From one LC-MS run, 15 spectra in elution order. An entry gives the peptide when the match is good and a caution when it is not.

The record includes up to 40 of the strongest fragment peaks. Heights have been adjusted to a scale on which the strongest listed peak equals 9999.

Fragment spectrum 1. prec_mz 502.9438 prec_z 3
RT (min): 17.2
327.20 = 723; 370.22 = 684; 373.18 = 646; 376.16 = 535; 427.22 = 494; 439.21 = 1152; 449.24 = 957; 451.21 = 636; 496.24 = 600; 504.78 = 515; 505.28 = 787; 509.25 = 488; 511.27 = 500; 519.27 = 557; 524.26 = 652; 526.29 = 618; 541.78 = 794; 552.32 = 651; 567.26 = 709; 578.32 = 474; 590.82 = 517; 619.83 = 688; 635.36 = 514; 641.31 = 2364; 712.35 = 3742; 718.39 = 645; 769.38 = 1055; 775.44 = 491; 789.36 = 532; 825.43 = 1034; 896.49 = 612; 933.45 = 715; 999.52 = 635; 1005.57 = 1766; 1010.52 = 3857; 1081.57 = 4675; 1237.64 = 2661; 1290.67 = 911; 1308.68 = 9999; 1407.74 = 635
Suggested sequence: VVAGVANALAHKYH(cam) (65%)
Measured neutral mass: 1505.810 Da
Annotated peaks: [(1308.68, "y12+"), (1081.57, "y9+"), (1010.52, "y8+"), (712.35, "y5+"), (1237.64, "y11+"), (641.31, "y4+"), (825.43, "y6+"), (327.20, "b4+"), (1407.74, "y13+"), (376.16, "y2+"), (590.82, "y10++")]

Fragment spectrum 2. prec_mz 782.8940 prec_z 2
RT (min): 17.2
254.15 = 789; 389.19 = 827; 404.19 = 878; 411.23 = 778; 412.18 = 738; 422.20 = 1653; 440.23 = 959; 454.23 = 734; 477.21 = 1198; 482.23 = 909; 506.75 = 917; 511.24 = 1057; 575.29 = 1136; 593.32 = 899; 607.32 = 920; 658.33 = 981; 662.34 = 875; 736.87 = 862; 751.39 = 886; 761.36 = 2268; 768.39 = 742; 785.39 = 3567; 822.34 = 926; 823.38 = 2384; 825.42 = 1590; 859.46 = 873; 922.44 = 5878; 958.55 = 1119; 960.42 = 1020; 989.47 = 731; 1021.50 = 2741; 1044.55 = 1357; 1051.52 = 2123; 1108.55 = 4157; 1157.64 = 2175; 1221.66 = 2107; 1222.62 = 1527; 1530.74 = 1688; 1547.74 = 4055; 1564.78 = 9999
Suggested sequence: GQGTLSVVTM(ox)YH(cam)AK (35%)
Measured neutral mass: 1563.773 Da
Annotated peaks: [(1564.78, "precursor+"), (922.44, "y7+"), (1108.55, "y9+"), (1021.50, "y8+"), (823.38, "y6+"), (1157.64, "y10-CH4SO+"), (1044.55, "y9-CH4SO+"), (575.29, "y4+"), (658.33, "y5-CH4SO+")]

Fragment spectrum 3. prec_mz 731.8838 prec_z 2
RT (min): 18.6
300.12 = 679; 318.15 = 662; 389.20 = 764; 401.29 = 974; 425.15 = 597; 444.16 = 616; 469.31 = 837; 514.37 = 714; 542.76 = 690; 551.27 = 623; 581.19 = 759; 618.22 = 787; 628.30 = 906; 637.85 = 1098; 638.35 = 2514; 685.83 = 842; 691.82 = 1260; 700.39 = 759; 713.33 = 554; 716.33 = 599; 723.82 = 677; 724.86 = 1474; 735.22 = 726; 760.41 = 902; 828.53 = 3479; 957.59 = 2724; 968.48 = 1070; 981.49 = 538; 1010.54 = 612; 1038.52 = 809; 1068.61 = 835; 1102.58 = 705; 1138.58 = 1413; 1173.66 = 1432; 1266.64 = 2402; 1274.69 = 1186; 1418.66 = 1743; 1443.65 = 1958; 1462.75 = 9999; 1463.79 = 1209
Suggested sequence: GMTSEEK(cam)EILIR (45%) / GMTSEEKE(cam)ILIR (30%)
Localization is not certain.
Measured neutral mass: 1461.753 Da
Annotated peaks, taking the likeliest candidate: [(828.53, "y6+"), (957.59, "y7+"), (1173.66, "y9+"), (1274.69, "y10+"), (637.85, "y10++"), (401.29, "y3+"), (1068.61, "y8-H2O+"), (514.37, "y4+")]

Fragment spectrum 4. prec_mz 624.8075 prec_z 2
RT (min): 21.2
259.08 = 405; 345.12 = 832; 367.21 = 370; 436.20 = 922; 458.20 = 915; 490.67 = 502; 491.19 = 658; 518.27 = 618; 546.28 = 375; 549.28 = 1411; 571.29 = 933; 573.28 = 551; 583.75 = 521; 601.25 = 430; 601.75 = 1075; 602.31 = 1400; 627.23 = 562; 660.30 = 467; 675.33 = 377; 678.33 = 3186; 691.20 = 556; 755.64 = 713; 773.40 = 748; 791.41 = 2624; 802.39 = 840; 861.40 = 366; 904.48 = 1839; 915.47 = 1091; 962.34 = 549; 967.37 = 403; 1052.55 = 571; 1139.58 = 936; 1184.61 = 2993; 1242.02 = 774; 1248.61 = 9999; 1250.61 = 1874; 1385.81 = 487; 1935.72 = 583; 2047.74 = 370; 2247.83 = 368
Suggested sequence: NT(-h2o)M(ox)ILEIC(cam)TR (90%)
Calculated monoisotopic mass: 1247.6002 Da; Precursor error: +0.2 ppm; Cleavages seen: 5 of 9; Protein match: Complement C3 (C3, P01024); Organism: Homo sapiens; Measured neutral mass: 1247.600 Da
Annotated peaks: [(1248.61, "precursor+"), (678.33, "y5+"), (791.41, "y6+"), (904.48, "y7+"), (549.28, "y4+"), (571.29, "b5+"), (436.20, "y3+"), (458.20, "b4+"), (345.12, "b3+"), (773.40, "y6-H2O+"), (660.30, "y5-H2O+")]

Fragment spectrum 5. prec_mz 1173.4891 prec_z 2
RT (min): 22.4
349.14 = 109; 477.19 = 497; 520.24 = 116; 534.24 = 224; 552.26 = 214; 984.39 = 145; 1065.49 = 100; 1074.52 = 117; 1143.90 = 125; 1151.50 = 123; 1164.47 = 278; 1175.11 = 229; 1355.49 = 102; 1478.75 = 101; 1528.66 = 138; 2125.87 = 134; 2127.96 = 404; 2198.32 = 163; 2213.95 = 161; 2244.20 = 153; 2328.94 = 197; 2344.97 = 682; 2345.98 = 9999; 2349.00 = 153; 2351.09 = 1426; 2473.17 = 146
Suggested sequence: MFTTAPDQVDKEDEDFQESN (60%)
Measured neutral mass: 2344.964 Da
Annotated peaks: [(2345.98, "precursor+"), (477.19, "y4+"), (1164.47, "precursor-H2O++"), (534.24, "b5-H2O+"), (552.26, "b5+"), (2213.95, "b19+"), (349.14, "y3+")]

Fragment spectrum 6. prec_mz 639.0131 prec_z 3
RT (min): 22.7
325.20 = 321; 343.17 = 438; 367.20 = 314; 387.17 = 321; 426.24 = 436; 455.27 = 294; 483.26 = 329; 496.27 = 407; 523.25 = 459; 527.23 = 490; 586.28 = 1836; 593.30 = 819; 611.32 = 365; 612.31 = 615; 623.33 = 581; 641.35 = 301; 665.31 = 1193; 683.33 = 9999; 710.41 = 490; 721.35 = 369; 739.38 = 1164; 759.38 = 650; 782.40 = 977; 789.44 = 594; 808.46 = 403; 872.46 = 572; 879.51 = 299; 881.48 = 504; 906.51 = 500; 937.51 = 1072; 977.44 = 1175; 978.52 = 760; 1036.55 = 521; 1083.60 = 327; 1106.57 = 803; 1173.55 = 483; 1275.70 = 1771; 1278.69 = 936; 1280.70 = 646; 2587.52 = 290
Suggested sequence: VVQPSVGAAAGPVVPPC(cam)PGR (90%)
Calculated monoisotopic mass: 1914.0146 Da; Precursor error: +1.5 ppm; Cleavages seen: 5 of 19; Protein match: Alpha-2-HS-glycoprotein (AHSG, P02765); Organism: Homo sapiens; Measured neutral mass: 1914.017 Da
Annotated peaks: [(683.33, "y6+"), (586.28, "y5+"), (937.51, "b11+"), (782.40, "y7+"), (1106.57, "y11+"), (978.52, "y9+"), (483.26, "internal-PSVGAA")]

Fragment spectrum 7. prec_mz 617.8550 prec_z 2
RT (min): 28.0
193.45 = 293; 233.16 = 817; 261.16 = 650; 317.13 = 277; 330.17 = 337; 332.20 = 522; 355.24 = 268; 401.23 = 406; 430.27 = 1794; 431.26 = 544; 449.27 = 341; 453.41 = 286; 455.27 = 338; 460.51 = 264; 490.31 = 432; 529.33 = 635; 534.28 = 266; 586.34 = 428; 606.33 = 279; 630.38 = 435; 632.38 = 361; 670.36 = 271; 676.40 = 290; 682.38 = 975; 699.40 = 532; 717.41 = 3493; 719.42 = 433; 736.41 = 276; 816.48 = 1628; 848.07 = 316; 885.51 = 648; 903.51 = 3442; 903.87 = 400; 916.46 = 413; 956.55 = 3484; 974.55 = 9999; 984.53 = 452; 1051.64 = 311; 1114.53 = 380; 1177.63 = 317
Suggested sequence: FLASVSTVLT(-h2o)SK (25%) / FLASVSTVLTS(-h2o)K (15%)
Localization is not certain.
Measured neutral mass: 1233.695 Da
Annotated peaks, taking the likeliest candidate: [(974.55, "y10+"), (717.41, "y7+"), (956.55, "y10-H2O+"), (903.51, "y9+"), (430.27, "y4+"), (816.48, "y8+"), (233.16, "a2+"), (261.16, "b2+"), (885.51, "y9-H2O+"), (529.33, "y5+"), (699.40, "y7-H2O+"), (332.20, "b3+"), (630.38, "y6+"), (401.23, "b4-H2O+")]

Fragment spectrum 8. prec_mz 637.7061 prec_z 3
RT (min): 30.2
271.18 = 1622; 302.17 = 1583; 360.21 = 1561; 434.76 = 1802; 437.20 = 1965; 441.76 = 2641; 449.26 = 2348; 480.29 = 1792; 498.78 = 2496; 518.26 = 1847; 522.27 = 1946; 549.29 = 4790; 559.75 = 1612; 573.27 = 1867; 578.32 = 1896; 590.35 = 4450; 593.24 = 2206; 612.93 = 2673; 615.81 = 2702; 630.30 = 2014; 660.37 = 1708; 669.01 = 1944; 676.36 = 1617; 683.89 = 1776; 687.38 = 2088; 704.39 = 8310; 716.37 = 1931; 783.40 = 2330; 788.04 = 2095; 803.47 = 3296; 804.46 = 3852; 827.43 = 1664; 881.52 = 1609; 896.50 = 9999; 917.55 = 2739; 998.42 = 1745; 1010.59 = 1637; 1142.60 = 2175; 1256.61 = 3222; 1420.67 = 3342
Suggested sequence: no confident match
Measured neutral mass: 1910.096 Da

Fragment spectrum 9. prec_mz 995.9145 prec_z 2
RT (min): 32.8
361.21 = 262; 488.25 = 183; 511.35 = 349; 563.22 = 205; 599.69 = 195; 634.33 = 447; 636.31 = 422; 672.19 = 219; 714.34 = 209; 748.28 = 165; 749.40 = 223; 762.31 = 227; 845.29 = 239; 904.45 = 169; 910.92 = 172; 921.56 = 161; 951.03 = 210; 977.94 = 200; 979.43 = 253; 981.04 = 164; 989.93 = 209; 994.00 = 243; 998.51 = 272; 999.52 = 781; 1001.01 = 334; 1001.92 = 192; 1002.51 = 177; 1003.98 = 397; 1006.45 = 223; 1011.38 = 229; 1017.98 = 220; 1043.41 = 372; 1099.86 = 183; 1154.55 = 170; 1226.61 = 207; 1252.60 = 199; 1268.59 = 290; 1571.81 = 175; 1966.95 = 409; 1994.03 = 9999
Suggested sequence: N(deam)GFDQC(cam)DYGWLSDASVR (30%)
Measured neutral mass: 1989.814 Da
Annotated peaks: [(634.33, "y6+"), (1268.59, "y11+"), (361.21, "y3+"), (563.22, "b5+")]

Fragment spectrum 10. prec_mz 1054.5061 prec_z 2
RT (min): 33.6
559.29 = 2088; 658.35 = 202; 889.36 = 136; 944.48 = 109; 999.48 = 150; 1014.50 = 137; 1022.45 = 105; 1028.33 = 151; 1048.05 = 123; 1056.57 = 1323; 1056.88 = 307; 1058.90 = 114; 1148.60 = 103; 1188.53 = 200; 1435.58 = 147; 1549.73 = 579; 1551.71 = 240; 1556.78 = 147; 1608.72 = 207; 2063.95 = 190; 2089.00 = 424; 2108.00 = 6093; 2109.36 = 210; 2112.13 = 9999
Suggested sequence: LGQ(deam)SLDC(cam)NAEVYVVPWEK (50%) / LGQSLDC(cam)N(deam)AEVYVVPWEK (35%)
Localization is not certain.
Protein match: Kininogen-1 (KNG1, P01042); Organism: Homo sapiens; Measured neutral mass: 2106.998 Da
Annotated peaks, taking the likeliest candidate: [(2108.00, "precursor+"), (559.29, "y4+"), (1549.73, "b14+"), (1608.72, "y13+"), (658.35, "y5+"), (1188.53, "b11+"), (889.36, "b8+"), (1148.60, "y9+")]

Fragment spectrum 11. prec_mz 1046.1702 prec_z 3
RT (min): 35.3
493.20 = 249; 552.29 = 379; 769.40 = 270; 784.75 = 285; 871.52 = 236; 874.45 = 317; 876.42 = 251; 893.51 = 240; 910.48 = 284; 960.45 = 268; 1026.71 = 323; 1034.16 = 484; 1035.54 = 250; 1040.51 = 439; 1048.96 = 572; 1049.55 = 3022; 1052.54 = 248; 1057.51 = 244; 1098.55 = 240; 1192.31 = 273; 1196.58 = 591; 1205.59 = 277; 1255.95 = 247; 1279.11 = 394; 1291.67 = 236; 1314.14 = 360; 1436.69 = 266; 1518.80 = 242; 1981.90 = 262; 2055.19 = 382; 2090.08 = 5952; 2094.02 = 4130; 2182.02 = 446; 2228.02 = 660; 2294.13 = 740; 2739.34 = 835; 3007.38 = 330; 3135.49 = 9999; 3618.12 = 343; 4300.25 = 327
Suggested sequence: TYMLAFDVNDEKN(deam)WGLSVYADKPETTK (25%) / TYMLAFDVN(deam)DEKNWGLSVYADKPETTK (25%)
Localization is not certain.
Measured neutral mass: 3135.489 Da
Annotated peaks, taking the likeliest candidate: [(1196.58, "y21-H2O++"), (1040.51, "precursor-NH3+++"), (1279.11, "y22++"), (910.48, "y16-H2O++"), (1205.59, "y21++"), (1436.69, "y25++"), (1052.54, "y9+"), (1098.55, "y19++")]

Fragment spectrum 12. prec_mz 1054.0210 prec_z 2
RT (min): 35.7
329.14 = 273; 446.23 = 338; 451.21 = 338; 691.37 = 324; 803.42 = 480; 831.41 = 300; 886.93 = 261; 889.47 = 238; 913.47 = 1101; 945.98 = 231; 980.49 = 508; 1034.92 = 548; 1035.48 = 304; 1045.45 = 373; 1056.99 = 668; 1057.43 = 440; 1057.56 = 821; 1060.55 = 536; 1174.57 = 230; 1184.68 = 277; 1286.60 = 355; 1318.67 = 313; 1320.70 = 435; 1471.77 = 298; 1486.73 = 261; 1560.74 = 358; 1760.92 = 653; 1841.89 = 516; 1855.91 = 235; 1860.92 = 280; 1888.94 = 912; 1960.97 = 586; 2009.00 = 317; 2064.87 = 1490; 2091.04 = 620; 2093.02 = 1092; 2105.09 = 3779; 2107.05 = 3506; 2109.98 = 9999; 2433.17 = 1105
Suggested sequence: SLYVSATVILHSGSDMVQAE (85%)
Calculated monoisotopic mass: 2106.0303 Da; Precursor error: -1.4 ppm; Cleavages seen: 7 of 19; Protein match: Complement C3 (C3, P01024); Organism: Homo sapiens; Measured neutral mass: 2106.027 Da
Annotated peaks: [(2107.05, "precursor+"), (1888.94, "b18+"), (1760.92, "b17+"), (980.49, "b19++"), (803.42, "b8-H2O+"), (1286.60, "y12+"), (446.23, "y4+"), (831.41, "b16++"), (1184.68, "b11+"), (329.14, "y3-H2O+"), (1486.73, "y14+")]

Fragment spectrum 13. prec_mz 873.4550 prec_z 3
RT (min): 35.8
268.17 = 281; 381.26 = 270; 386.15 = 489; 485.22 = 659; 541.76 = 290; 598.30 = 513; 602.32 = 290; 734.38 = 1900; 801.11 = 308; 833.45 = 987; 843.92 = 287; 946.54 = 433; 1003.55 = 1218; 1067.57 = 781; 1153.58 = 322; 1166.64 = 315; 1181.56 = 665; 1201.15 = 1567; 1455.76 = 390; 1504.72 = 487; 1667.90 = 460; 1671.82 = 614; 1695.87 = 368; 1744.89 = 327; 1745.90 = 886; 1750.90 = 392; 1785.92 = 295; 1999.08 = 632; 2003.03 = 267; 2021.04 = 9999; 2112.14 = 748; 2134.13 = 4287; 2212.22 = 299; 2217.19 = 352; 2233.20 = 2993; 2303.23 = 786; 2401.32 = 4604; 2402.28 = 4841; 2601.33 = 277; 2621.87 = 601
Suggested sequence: GC(cam)PAVLPIDHVYGTLGIVGATTTQR, carrying a sodium ion in place of a proton (+21.982 Da) at an undetermined site (40%)
Measured neutral mass: 2617.343 Da
Annotated peaks: [(2021.04, "y19+"), (2401.32, "y23+"), (2134.13, "y20+"), (2233.20, "y21+"), (734.38, "y7+"), (1201.15, "y23++"), (1003.55, "y10+"), (833.45, "y8+"), (1067.57, "y20++"), (1181.56, "b11+"), (485.22, "b5+"), (598.30, "b6+"), (386.15, "b4+"), (946.54, "y9+"), (1153.58, "a11+"), (1785.92, "b17+"), (541.76, "b10++"), (268.17, "internal-PAV"), (2003.03, "y19-H2O+")]

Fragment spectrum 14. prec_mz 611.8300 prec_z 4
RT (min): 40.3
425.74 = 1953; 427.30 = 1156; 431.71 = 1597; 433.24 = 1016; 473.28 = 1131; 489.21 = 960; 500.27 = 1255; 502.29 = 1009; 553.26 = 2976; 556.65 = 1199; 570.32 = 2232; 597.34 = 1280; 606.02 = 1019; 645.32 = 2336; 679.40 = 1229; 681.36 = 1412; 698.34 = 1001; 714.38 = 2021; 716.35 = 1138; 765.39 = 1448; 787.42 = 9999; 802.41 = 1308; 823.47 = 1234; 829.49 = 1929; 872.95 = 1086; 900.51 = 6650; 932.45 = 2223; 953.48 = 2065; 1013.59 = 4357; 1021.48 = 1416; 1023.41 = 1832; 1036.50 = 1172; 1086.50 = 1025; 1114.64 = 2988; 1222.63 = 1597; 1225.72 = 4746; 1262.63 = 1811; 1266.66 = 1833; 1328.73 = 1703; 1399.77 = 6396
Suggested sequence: N(deam)GKVGLSGM(ox)AIADVTLLSGFHALR (75%)
Measured neutral mass: 2443.291 Da
Annotated peaks: [(787.42, "y7+"), (900.51, "y8+"), (1399.77, "y13+"), (1013.59, "y9+"), (1114.64, "y10+"), (570.32, "b6+"), (932.45, "b10+"), (714.38, "b8+"), (1266.66, "b14-CH4SO+"), (1328.73, "y12+"), (716.35, "b15++"), (872.95, "b18++")]

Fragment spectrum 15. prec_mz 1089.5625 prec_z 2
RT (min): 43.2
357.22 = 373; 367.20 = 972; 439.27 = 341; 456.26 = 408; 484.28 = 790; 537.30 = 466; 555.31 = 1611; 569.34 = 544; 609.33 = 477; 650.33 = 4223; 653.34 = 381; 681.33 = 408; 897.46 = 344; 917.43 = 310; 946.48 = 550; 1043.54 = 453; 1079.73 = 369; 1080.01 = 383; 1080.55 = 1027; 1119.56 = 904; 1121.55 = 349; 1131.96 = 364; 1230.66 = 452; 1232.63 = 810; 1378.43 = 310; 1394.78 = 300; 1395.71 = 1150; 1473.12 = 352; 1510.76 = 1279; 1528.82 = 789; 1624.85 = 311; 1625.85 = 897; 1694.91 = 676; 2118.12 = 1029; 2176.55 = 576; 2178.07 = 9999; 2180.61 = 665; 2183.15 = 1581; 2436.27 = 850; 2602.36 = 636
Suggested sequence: EAALVAIDYINQNLPWGYK (99%)
Calculated monoisotopic mass: 2177.1157 Da; Precursor error: -2.4 ppm; Cleavages seen: 9 of 18; Protein match: Alpha-2-HS-glycoprotein (AHSG, P02765); Organism: Homo sapiens; Measured neutral mass: 2177.110 Da
Annotated peaks: [(650.33, "y5+"), (555.31, "b6+"), (1510.76, "b14-H2O+"), (1395.71, "y11+"), (1080.55, "precursor-H2O++"), (367.20, "y3+"), (1119.56, "y9+"), (1625.85, "b15+"), (1232.63, "y10+"), (484.28, "b5+"), (1528.82, "b14+"), (946.48, "b9+"), (537.30, "b6-H2O+"), (897.46, "y15++")]

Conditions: Organism(s): Homo sapiens. The study asks which factors drive structural valve deterioration of bioprosthetic heart valves fixed with ethylene glycol diglycidyl ether (EGDE) instead of glutaraldehyde. Proteomes of EGDE-treated bioprosthetic valves explanted because of structural valve deterioration were compared with native aortic valves excised for calcific aortic valve disease. Leaflet tissue homogenised in T-PER with protease inhibitors, acetone precipitation, urea, DTT/iodoacetamide, trypsin digestion, C18 ZipTip desalting; nanoUHPLC C18 (Bruker Fifteen column), timsTOF Pro DDA-PASEF, positive mode. The digestion used trypsin.